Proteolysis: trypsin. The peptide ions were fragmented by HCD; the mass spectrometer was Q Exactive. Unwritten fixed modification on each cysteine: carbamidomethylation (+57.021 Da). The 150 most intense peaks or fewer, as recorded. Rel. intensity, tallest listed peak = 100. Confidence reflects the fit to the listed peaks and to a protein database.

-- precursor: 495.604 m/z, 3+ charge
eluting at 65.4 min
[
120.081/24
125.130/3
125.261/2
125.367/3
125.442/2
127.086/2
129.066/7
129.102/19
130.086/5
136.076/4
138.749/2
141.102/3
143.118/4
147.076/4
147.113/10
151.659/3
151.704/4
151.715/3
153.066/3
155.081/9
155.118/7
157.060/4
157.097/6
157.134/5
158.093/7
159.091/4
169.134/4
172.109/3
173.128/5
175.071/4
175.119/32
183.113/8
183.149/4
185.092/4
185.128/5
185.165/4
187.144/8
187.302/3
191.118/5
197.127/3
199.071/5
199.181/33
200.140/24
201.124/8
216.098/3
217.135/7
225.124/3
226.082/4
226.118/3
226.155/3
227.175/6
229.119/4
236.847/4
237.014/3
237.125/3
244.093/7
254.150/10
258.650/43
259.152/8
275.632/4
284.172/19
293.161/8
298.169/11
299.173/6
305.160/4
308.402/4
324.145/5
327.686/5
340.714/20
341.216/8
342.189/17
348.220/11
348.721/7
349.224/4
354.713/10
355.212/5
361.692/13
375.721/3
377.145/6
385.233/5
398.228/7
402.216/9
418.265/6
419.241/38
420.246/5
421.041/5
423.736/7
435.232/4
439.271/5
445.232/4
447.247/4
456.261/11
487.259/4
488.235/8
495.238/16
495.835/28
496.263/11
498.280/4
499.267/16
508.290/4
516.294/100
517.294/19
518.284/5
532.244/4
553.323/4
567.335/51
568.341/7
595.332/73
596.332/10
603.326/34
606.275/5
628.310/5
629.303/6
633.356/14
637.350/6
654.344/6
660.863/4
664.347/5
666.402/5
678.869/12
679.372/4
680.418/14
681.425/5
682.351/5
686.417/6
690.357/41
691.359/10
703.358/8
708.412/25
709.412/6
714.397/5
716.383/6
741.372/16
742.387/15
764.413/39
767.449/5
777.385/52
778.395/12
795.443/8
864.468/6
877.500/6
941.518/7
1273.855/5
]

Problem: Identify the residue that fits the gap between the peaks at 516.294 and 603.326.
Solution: Gap of 87.032 observed, consistent with residue mass 87.032 for serine (S).

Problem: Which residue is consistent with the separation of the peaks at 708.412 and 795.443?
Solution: For a gap of 87.031, the match is serine (S), with residue mass 87.032.

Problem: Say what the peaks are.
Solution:
120.081: F immonium
127.086: PG-CO internal
129.066: b2
129.102: GV-CO internal
147.076: SS-CO internal
155.081: PG internal
157.060: SS-H2O internal
157.097: GV internal
158.093: a3
173.128: LS-CO internal
175.071: SS internal
175.119: y1
183.113: LS-H2O internal
185.092: SP internal
201.124: LS internal
254.150: PGV internal
258.650: y4++
259.152: y4++ isotope
293.161: y5-H2O++
298.169: b7++
305.160: y2-NH3
342.189: b4
354.713: b8++
355.212: b8++ isotope
398.228: b9++
402.216: y3-NH3
419.241: y3
420.246: y3 isotope
498.280: y4-H2O
499.267: y4-NH3
516.294: y4
517.294: y4 isotope
567.335: a7
568.341: a7 isotope
595.332: b7
596.332: b7 isotope
603.326: y5
678.869: y13++
679.372: y13++ isotope
680.418: a8
681.425: a8 isotope
690.357: y6
691.359: y6 isotope
708.412: b8
709.412: b8 isotope
714.397: y14++
767.449: a9
777.385: y7
778.395: y7 isotope
795.443: b9
864.468: b10-H2O

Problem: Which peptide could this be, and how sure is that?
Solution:
* GAGRPGVLSSSPPFR (confidence 99%)

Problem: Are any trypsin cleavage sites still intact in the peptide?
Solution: It has none.

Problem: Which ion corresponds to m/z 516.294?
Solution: mz=516.294; ion=y4; description=the last 4 residues (PPFR), charge 1+

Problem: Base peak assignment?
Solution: The annotation at m/z 516.294 is y4, which stands for the last 4 residues (PPFR), charge 1+.

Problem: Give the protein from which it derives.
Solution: Solute carrier family 35 member F5 (SLC35F5, Q8WV83), residues 9 to 23.